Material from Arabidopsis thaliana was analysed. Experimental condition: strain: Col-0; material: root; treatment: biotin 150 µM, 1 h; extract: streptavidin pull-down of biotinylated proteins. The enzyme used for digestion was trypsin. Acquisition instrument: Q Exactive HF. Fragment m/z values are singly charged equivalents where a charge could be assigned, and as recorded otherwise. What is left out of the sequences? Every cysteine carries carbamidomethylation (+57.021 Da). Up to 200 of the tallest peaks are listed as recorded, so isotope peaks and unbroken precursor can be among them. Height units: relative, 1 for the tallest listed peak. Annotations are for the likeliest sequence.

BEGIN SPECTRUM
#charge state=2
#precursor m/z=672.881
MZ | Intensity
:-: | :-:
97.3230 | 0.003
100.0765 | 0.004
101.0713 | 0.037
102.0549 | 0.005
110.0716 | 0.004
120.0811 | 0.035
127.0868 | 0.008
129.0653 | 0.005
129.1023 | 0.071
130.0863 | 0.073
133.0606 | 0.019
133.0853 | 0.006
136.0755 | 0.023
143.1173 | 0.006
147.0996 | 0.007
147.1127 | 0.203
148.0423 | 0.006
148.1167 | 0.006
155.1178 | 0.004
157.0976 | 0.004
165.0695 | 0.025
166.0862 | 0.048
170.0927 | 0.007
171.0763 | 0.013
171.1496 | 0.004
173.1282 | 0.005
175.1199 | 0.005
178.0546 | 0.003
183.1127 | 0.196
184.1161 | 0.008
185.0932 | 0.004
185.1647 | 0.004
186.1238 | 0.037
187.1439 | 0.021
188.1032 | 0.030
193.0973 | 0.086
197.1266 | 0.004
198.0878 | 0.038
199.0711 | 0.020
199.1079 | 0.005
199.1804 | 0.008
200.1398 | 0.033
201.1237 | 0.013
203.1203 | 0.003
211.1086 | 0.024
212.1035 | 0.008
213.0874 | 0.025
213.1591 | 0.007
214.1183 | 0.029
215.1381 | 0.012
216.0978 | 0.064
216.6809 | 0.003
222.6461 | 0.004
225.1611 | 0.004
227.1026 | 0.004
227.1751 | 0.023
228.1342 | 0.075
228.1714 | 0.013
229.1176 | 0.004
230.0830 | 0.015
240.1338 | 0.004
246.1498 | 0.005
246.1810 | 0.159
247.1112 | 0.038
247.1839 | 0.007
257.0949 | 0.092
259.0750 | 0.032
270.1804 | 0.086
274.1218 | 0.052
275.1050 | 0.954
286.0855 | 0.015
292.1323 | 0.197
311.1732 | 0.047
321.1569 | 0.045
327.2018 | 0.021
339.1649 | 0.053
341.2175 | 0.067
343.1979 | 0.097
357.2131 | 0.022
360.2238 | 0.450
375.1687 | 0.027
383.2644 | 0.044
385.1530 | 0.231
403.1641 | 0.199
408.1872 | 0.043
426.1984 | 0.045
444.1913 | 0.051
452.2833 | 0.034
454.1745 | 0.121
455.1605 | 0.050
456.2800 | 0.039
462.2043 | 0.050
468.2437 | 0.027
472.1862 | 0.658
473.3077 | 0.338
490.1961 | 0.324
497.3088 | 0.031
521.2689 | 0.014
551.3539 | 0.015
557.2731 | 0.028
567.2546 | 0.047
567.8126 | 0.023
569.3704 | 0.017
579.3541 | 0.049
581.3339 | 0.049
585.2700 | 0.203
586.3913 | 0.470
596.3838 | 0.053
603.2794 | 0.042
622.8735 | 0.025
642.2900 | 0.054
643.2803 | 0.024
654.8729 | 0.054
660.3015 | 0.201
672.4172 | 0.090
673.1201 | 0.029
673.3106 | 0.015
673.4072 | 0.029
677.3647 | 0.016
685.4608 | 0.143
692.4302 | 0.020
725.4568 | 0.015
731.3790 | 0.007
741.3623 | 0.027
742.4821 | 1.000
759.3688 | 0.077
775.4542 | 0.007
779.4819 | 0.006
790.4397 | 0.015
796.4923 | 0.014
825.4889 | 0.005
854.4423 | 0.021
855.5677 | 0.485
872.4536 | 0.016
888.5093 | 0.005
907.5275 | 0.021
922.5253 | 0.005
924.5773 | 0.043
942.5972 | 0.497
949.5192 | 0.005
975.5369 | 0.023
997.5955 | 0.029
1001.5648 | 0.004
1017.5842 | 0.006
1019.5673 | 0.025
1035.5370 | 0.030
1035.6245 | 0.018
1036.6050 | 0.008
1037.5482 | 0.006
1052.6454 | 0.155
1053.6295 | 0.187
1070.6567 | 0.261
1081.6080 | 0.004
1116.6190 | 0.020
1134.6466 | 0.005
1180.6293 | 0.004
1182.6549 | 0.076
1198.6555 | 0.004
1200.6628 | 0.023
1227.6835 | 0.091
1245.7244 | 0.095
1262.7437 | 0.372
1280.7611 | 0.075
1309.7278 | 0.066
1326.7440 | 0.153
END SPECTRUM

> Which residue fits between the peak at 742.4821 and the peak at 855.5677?
The gap equals 113.0856 and corresponds to leucine or isoleucine (L/I), which has a residue mass of 113.0841.

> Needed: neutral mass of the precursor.
From (m/z − 1.00728) × 2 we get 1343.747 Da.

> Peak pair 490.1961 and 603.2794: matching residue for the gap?
The distance between the peaks is 113.0833, which fits the residue mass of leucine or isoleucine (L/I), 113.0841.

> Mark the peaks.
147.1127 → y1
246.1810 → y2
360.2238 → y3
473.3077 → y4
586.3913 → y5
685.4608 → y6
742.4821 → y7
855.5677 → y8
942.5972 → y9
1070.6567 → y10
275.1050 → b2
403.1641 → b3
490.1961 → b4
603.2794 → b5
660.3015 → b6
759.3688 → b7
872.4536 → b8
1198.6555 → b11
129.1023 → y1-H2O
130.0863 → y1-NH3
228.1714 → y2-H2O
343.1979 → y3-NH3
456.2800 → y4-NH3
569.3704 → y5-NH3
725.4568 → y7-NH3
1052.6454 → y10-H2O
1053.6295 → y10-NH3
1200.6628 → y11-NH3
211.1086 → b2-CH4SO
257.0949 → b2-H2O
339.1649 → b3-CH4SO
385.1530 → b3-H2O
426.1984 → b4-CH4SO
472.1862 → b4-H2O
585.2700 → b5-H2O
642.2900 → b6-H2O
643.2803 → b6-NH3
741.3623 → b7-H2O
854.4423 → b8-H2O
1134.6466 → b11-CH4SO
1180.6293 → b11-H2O
100.0765 → a1
247.1112 → a2
375.1687 → a3
462.2043 → a4
731.3790 → a7
157.0976 → int GV
173.1282 → int SL-CO
183.1127 → int SL-H2O
185.1647 → int VL-CO
186.1238 → int NV-CO
188.1032 → int QS-CO
198.0878 → int QS-H2O
199.1804 → int LL-CO
200.1398 → int LN-CO
201.1237 → int SL
213.1591 → int VL
214.1183 → int NV
216.0978 → int QS
227.1751 → int LL
228.1342 → int LN
270.1804 → int LGV
327.2018 → int LNV
341.2175 → int LLN
357.2131 → int SLGV
383.2644 → int LGVL
101.0713 → imm(Q)
148.1167 → y1 iso1
184.1161 → int SL-H2O iso1
247.1839 → y2 iso1

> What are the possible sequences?
[Formyl]-VM[Oxidation]QSLGVLLNVK
Certainty: 0.90
Could also be: none found

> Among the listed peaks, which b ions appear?
b2, b3, b4, b5, b6, b7, b8 and b11.

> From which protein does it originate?
Hsp70-Hsp90 organizing protein 1 (HOP1, Q9LNB6), residues 178 to 189 (other genes whose proteins hold it: 1).